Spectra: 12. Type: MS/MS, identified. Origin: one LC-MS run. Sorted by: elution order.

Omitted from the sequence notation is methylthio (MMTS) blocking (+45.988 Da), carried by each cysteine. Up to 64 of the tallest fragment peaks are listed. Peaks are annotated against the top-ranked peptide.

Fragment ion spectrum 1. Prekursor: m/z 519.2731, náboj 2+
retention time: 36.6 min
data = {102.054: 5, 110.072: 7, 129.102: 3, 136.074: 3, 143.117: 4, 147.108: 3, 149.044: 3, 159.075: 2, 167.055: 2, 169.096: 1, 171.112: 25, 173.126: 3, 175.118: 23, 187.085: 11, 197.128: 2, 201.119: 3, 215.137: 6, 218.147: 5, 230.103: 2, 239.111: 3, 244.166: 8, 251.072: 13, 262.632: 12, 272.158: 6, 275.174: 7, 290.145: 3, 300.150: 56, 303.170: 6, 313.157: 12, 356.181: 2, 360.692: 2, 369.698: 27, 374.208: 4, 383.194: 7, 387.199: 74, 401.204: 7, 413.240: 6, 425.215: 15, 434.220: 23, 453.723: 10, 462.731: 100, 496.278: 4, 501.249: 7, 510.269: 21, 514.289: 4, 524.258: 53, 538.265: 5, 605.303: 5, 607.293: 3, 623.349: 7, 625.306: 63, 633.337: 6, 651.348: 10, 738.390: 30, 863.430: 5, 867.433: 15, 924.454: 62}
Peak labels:
175.118 y(1)
290.145 y(2)
387.199 y(3)
524.258 y(4)
262.632 y(4)(2+)
625.306 y(5)
313.157 y(5)(2+)
738.390 y(6)
369.698 y(6)(2+)
867.433 y(7)
434.220 y(7)(2+)
924.454 y(8)
462.731 y(8)(2+)
171.112 b(2)
413.240 b(4)
514.289 b(5)
651.348 b(6)
863.430 b(8)
607.293 y(5)-H2O
360.692 y(6)-H2O(2+)
425.215 y(7)-H2O(2+)
453.723 y(8)-H2O(2+)
496.278 b(5)-H2O
633.337 b(6)-H2O
143.117 a(2)
272.158 a(3)
623.349 a(6)
510.269 parent-H2O(2+)
197.128 int LT-H2O
215.137 int LT
401.204 int GELT
102.054 Imm-E
110.072 Imm-H
Putative IDs:
#1 IGELTHPDR: 0.99
Modified residues: none; Calculated mass: 1036.5302 Da; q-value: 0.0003

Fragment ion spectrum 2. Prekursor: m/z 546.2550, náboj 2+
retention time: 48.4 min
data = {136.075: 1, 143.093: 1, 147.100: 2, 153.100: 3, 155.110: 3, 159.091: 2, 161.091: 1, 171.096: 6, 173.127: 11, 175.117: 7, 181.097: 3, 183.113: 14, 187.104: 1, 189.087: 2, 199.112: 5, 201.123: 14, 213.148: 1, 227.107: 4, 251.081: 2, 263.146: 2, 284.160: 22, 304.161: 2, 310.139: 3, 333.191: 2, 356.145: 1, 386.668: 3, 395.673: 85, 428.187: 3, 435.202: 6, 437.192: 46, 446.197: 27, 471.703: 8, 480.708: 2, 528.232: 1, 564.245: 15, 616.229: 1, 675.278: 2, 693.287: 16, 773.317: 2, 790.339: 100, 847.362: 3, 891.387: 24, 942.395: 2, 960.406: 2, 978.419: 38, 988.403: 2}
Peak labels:
175.117 y(1)
304.161 y(2)
435.202 y(3)
564.245 y(4)
693.287 y(5)
790.339 y(6)
395.673 y(6)(2+)
891.387 y(7)
446.197 y(7)(2+)
978.419 y(8)
201.123 b(2)
675.278 y(5)-H2O
773.317 y(6)-NH3
386.668 y(6)-H2O(2+)
437.192 y(7)-H2O(2+)
960.406 y(8)-H2O
480.708 y(8)-H2O(2+)
183.113 b(2)-H2O
284.160 b(3)-H2O
173.127 a(2)
161.091 int ST-CO
189.087 int ST
356.145 int PEE
616.229 int PEEME
Putative IDs:
#1 ISTPEEMER: 0.99
Modified residues: none; Calculated mass: 1090.4965 Da; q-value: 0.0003; From protein: F-BAR domain-containing protein (HPBE_LOCUS9834, A0A3P7ZEG5)

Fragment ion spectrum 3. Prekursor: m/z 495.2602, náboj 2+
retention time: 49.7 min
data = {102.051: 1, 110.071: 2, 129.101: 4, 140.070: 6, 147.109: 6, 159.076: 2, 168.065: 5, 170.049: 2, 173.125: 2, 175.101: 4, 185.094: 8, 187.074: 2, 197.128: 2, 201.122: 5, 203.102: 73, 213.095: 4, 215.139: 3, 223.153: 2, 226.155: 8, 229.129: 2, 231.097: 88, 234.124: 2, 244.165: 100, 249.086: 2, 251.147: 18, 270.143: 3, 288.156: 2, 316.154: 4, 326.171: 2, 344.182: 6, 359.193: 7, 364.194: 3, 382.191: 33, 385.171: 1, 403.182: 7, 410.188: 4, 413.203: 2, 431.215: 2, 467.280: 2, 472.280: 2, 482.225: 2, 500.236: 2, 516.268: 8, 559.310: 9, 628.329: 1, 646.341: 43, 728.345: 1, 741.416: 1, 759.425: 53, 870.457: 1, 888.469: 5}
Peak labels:
244.165 y(2)
359.193 y(3)
472.280 y(4)
559.310 y(5)
646.341 y(6)
759.425 y(7)
888.469 y(8)
231.097 b(2)
344.182 b(3)
431.215 b(4)
129.101 y(1)-H2O
226.155 y(2)-H2O
628.329 y(6)-H2O
741.416 y(7)-H2O
870.457 y(8)-H2O
326.171 b(3)-H2O
413.203 b(4)-H2O
500.236 b(5)-H2O
728.345 b(7)-H2O
203.102 a(2)
201.122 int IS
270.143 int ISS-H2O
288.156 int ISS
403.182 int SSID
Putative IDs:
#1 TEISSIDPK: 0.99
Modified residues: none; Calculated mass: 988.5077 Da; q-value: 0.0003; From protein: Transthyretin-like family protein (HPBE_LOCUS26383, A0A183GUL4)

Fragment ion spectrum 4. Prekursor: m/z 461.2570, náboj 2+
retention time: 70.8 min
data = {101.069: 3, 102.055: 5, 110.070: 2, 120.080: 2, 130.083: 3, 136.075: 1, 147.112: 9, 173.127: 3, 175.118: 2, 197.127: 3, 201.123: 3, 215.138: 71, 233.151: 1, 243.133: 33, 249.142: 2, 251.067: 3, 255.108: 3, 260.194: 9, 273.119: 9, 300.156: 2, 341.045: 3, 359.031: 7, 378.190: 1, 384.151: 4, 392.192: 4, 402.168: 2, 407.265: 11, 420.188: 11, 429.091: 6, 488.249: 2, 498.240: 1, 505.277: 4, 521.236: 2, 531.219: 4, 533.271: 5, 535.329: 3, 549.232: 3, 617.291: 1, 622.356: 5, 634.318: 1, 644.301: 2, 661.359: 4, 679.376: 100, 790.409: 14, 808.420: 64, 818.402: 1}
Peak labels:
147.112 y(1)
260.194 y(2)
407.265 y(3)
535.329 y(4)
622.356 y(5)
679.376 y(6)
808.420 y(7)
243.133 b(2)
300.156 b(3)
661.359 y(6)-H2O
790.409 y(7)-H2O
644.301 b(6)-H2O
215.138 a(2)
255.108 int GSQ-H2O
273.119 int GSQ
420.188 int GSQF
102.055 Imm-E
120.080 Imm-F
Putative IDs:
#1 LEGSQFLK: 0.99
Modified residues: none; Calculated mass: 920.4967 Da; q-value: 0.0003; From protein: SCP domain-containing protein (HPBE_LOCUS8613, A0A3P7XQN6)

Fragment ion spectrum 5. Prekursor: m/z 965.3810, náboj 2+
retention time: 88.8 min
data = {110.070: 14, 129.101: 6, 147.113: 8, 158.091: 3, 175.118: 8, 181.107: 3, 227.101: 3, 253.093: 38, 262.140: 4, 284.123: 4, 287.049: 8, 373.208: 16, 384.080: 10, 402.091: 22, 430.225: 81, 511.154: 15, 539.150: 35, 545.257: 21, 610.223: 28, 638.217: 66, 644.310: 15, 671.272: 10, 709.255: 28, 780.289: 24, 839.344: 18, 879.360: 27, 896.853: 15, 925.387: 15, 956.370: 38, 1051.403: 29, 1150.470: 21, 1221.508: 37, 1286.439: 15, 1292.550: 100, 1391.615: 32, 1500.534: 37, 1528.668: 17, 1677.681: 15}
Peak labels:
147.113 y(1)
373.208 y(3)
430.225 y(4)
545.257 y(5)
1051.403 y(9)
1150.470 y(10)
1221.508 y(11)
1292.550 y(12)
1391.615 y(13)
1528.668 y(14)
1677.681 y(15)
839.344 y(15)(2+)
896.853 y(16)(2+)
253.093 b(2)
402.091 b(3)
539.150 b(4)
638.217 b(5)
709.255 b(6)
780.289 b(7)
879.360 b(8)
1286.439 b(11)
1500.534 b(13)
129.101 y(1)-H2O
384.080 b(3)-H2O
511.154 a(4)
610.223 a(5)
956.370 parent-H2O(2+)
227.101 int PE
284.123 int GPE
110.070 Imm-H
Putative IDs:
#1 HDCHVAAVCEEVDGPEK: 0.99
Modified residues: only the fixed ones; Calculated mass: 1928.7525 Da; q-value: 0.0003

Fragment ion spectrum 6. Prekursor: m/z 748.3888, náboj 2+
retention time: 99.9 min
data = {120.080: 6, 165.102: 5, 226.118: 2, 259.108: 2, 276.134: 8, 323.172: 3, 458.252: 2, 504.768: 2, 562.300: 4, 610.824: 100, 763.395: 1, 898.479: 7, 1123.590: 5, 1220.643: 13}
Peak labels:
458.252 y(3)
898.479 y(7)
1123.590 y(9)
562.300 y(9)(2+)
1220.643 y(10)
610.824 y(10)(2+)
276.134 b(2)
504.768 y(8)-H2O(2+)
259.108 b(2)-NH3
226.118 int QP
323.172 int QPP
120.080 Imm-F
Putative IDs:
#1 FQPPQPITEPWR: 0.90
Modified residues: none; Calculated mass: 1494.7619 Da; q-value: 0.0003

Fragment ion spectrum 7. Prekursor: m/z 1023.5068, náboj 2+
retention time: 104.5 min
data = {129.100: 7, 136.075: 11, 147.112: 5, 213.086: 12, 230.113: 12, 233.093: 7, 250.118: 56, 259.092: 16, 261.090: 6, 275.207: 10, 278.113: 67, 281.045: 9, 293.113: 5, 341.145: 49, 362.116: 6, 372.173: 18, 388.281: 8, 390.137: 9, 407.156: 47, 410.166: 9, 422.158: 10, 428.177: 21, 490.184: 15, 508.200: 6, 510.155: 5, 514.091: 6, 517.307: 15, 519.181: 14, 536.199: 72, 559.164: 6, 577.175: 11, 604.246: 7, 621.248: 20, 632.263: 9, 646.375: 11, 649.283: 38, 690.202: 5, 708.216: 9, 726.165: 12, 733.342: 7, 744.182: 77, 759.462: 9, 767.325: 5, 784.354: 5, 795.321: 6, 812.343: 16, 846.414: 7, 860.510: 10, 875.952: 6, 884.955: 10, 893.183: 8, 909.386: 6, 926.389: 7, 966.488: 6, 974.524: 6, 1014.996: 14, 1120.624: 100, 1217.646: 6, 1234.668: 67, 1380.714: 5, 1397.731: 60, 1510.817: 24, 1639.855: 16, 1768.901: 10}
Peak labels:
147.112 y(1)
275.207 y(2)
646.375 y(5)
759.462 y(6)
860.510 y(7)
1120.624 y(9)
1234.668 y(10)
1397.731 y(11)
1510.817 y(12)
1639.855 y(13)
1768.901 y(14)
884.955 y(14)(2+)
966.488 y(15)(2+)
278.113 b(2)
407.156 b(3)
536.199 b(4)
649.283 b(5)
812.343 b(6)
926.389 b(7)
1217.646 y(10)-NH3
1380.714 y(11)-NH3
875.952 y(14)-H2O(2+)
261.090 b(2)-NH3
795.321 b(6)-NH3
250.118 a(2)
508.200 a(4)
784.354 a(6)
1014.996 parent-NH3(2+)
259.092 int EE
293.113 int YE
422.158 int YEE
733.342 int PYTLEE
136.075 Imm-Y
Putative IDs:
#1 NYEELYNPYTLEELKK: 0.99
Modified residues: none; Calculated mass: 2044.9993 Da; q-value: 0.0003; From protein: Peptidase_M13_N domain-containing protein (HPBE_LOCUS7969, A0A3P7XJ53)

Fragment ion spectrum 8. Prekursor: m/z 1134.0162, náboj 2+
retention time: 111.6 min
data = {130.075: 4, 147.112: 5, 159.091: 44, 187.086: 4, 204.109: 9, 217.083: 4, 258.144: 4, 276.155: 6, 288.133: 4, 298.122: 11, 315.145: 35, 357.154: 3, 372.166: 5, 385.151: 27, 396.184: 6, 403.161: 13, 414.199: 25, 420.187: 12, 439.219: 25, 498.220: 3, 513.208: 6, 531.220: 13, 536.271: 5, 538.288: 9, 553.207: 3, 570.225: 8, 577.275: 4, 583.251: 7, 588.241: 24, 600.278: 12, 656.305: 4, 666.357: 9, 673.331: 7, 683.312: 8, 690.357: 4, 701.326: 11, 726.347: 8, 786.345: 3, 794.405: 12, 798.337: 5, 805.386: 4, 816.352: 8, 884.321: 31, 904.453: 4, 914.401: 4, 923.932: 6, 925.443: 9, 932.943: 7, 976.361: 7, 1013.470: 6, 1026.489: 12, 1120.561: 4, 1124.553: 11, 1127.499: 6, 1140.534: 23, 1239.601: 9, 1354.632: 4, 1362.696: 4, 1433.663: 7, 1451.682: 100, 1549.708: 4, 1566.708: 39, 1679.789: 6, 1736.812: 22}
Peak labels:
147.112 y(1)
276.155 y(2)
439.219 y(3)
538.288 y(4)
794.405 y(6)
925.443 y(7)
1026.489 y(8)
1140.534 y(9)
1239.601 y(10)
1354.632 y(11)
1451.682 y(12)
726.347 y(12)(2+)
1566.708 y(13)
1679.789 y(14)
1736.812 y(15)
932.943 y(16)(2+)
217.083 b(2)
403.161 b(3)
531.220 b(4)
588.241 b(5)
701.326 b(6)
816.352 b(7)
1127.499 b(10)
258.144 y(2)-H2O
1433.663 y(12)-H2O
923.932 y(16)-H2O(2+)
385.151 b(3)-H2O
513.208 b(4)-H2O
570.225 b(5)-H2O
683.312 b(6)-H2O
798.337 b(7)-H2O
673.331 a(6)
288.133 int TW
315.145 int WQ
372.166 int WQG
414.199 int QGLD
159.091 Imm-W
Putative IDs:
#1 DTWQGLDPDVNTMQQVYEK: 0.99
Modified residues: none; Calculated mass: 2266.0212 Da; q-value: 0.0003; From protein: Rab GDP dissociation inhibitor (HPBE_LOCUS9202, A0A183FNT2)

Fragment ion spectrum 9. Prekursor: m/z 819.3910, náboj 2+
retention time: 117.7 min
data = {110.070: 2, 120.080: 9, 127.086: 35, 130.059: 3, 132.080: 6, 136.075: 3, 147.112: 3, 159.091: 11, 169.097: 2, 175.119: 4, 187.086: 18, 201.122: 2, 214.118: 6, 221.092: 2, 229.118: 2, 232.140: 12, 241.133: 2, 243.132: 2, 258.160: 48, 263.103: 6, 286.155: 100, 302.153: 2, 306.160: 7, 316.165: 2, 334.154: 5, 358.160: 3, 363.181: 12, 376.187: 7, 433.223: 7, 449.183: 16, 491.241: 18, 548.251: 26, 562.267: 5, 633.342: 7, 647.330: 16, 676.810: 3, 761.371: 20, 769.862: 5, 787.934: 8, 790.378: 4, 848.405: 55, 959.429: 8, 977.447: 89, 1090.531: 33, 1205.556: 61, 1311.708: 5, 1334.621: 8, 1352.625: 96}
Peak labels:
175.119 y(1)
232.140 y(2)
363.181 y(3)
491.241 y(4)
647.330 y(6)
761.371 y(7)
848.405 y(8)
977.447 y(9)
1090.531 y(10)
1205.556 y(11)
1352.625 y(12)
769.862 y(13)(2+)
286.155 b(2)
433.223 b(3)
548.251 b(4)
790.378 b(6)
959.429 y(9)-H2O
1334.621 y(12)-H2O
258.160 a(2)
201.122 int DI-CO
229.118 int DI
243.132 int IE
263.103 int FD
306.160 int WF-CO
334.154 int WF
358.160 int DIE
376.187 int FDI
449.183 int WFD
562.267 int WFDI
120.080 Imm-F
159.091 Imm-W
Putative IDs:
#1 VWFDIESNGVQMGR: 0.99
Modified residues: none; Calculated mass: 1636.7668 Da; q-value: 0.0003; From protein: Peptidyl-prolyl cis-trans isomerase (HPBE_LOCUS4776, A0A183FEH2)

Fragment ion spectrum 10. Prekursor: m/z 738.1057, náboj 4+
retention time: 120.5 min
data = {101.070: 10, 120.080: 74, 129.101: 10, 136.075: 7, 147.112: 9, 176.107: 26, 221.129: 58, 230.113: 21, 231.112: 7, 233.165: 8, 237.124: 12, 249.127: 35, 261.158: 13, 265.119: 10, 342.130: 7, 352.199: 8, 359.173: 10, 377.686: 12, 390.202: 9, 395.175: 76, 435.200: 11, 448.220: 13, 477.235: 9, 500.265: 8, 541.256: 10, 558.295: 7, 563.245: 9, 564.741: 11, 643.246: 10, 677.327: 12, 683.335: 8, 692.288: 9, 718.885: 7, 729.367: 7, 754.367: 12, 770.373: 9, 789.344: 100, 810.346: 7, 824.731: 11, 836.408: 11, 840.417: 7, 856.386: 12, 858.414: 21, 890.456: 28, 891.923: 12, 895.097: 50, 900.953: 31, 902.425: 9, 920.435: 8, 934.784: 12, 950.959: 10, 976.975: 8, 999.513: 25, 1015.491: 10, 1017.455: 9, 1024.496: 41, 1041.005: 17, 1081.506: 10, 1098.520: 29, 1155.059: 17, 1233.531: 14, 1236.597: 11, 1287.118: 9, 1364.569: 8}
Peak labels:
147.112 y(1)
448.220 y(3)
563.245 y(4)
692.288 y(5)
789.344 y(6)
395.175 y(6)(2+)
902.425 y(7)
1017.455 y(8)
1233.531 y(10)
1364.569 y(11)
856.386 y(14)(2+)
920.435 y(15)(2+)
976.975 y(16)(2+)
1041.005 y(18)(2+)
1098.520 y(19)(2+)
1155.059 y(20)(2+)
770.373 y(20)(3+)
1236.597 y(21)(2+)
824.731 y(21)(3+)
1287.118 y(22)(2+)
858.414 y(22)(3+)
934.784 y(24)(3+)
1024.496 b(18)(2+)
683.335 b(18)(3+)
129.101 y(1)-H2O
231.112 b(2)-H2O
359.173 b(3)-H2O
1015.491 b(18)-H2O(2+)
221.129 a(2)
230.113 int TQ
237.124 int TY-CO
265.119 int TY
342.130 int PED
101.070 Imm-Q
120.080 Imm-F
136.075 Imm-Y
Putative IDs:
#1 FTQTYLDGALKPHLMSEDIPEDWDK: 0.99
Modified residues: none; Calculated mass: 2948.3902 Da; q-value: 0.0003; From protein: protein disulfide-isomerase (HPBE_LOCUS6202, A0A183FHF8)

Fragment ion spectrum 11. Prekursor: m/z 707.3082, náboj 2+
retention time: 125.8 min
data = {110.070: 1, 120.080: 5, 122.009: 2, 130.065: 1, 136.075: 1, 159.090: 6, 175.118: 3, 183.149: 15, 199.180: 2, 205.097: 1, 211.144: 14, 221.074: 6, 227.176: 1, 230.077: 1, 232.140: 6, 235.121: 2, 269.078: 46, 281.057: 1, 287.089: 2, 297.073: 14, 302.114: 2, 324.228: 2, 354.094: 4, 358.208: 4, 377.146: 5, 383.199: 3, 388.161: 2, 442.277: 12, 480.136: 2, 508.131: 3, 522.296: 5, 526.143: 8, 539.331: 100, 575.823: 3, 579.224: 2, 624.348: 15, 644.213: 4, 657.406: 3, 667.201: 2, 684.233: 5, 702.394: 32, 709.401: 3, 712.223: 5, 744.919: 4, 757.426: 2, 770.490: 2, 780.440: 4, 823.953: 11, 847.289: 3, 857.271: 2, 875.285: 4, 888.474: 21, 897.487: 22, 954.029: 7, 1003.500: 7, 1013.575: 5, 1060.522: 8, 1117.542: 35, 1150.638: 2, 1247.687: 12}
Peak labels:
175.118 y(1)
232.140 y(2)
442.277 y(4)
539.331 y(5)
702.394 y(6)
888.474 y(7)
1003.500 y(8)
1060.522 y(9)
1117.542 y(10)
297.073 b(2)
354.094 b(3)
526.143 b(5)
712.223 b(6)
875.285 b(7)
508.131 b(5)-H2O
857.271 b(7)-H2O
122.009 a(1)
269.078 a(2)
847.289 a(7)
183.149 int PL-CO
205.097 int FG
211.144 int PL
230.077 int GGD
302.114 int DW
377.146 int FGGD
120.080 Imm-F
136.075 Imm-Y
159.090 Imm-W
Putative IDs:
#1 CFGGDWYPPLGR: 0.99
Modified residues: only the fixed ones; Calculated mass: 1412.6006 Da; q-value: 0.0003; From protein: Sushi domain-containing protein (HPBE_LOCUS21300, A0A3P8FZW2)

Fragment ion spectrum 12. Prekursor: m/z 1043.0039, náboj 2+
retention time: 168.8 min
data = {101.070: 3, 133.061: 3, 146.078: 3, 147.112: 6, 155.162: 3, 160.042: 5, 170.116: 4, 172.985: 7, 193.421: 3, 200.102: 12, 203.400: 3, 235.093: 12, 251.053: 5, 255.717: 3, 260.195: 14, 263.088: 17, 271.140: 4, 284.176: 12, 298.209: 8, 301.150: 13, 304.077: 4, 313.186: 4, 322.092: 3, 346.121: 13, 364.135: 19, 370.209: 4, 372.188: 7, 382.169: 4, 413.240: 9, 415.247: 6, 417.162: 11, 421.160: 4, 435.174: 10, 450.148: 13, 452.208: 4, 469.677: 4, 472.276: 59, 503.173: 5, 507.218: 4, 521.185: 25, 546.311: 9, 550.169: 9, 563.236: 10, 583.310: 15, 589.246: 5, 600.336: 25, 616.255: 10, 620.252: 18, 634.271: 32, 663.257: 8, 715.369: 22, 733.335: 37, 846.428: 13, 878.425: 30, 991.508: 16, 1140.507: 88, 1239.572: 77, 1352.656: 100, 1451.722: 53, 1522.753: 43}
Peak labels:
147.112 y(1)
260.195 y(2)
472.276 y(4)
600.336 y(5)
715.369 y(6)
878.425 y(7)
991.508 y(8)
1140.507 y(9)
1239.572 y(10)
1352.656 y(11)
1451.722 y(12)
1522.753 y(13)
263.088 b(2)
364.135 b(3)
435.174 b(4)
563.236 b(5)
634.271 b(6)
733.335 b(7)
846.428 b(8)
583.310 y(5)-NH3
346.121 b(3)-H2O
417.162 b(4)-H2O
616.255 b(6)-H2O
235.093 a(2)
200.102 int AQ
251.053 int CT
271.140 int AQA
301.150 int TAQ
370.209 int AQAV
372.188 int TAQA
450.148 int CTAQ
101.070 Imm-Q
Putative IDs:
#1 ICTAQAVLVCLYDQPDLK: 0.90
Modified residues: only the fixed ones; Calculated mass: 2083.9815 Da; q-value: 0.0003

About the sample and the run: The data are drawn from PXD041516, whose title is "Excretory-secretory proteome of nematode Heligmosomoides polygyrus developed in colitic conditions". This sample is of Heligmosomoides polygyrus bakeri origin. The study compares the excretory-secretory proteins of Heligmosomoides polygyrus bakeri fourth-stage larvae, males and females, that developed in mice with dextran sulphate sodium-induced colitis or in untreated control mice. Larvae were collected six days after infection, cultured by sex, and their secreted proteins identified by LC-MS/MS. Protease used: trypsin. Mass spectrometer used: LTQ Orbitrap Elite.